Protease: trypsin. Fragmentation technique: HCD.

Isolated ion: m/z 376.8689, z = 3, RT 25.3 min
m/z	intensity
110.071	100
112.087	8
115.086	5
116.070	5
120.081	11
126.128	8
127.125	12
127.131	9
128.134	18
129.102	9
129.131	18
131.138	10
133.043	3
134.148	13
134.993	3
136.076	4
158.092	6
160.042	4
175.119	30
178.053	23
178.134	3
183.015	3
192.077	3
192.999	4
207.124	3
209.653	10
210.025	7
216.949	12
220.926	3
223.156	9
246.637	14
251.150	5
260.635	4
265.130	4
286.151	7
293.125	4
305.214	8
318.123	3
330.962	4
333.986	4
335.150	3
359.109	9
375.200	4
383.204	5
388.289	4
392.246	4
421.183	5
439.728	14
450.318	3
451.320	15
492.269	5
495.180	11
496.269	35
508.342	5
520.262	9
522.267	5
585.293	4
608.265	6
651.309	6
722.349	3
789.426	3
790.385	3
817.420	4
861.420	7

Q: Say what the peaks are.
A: y1 at 175.119 | y3 at 375.200 | y4 at 522.267 | y5 at 651.309 | y7^2 at 439.728 | y8^2 at 496.269 | b2 at 251.150 | y1-NH3 at 158.092 | y2-H2O at 286.151 | y6-NH3 at 790.385 | y7-NH3 at 861.420 | a2 at 223.156 | imm. H at 110.071 | imm. R-NH3 at 112.087 | imm. F at 120.081

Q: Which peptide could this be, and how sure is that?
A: HLAREFAER - firm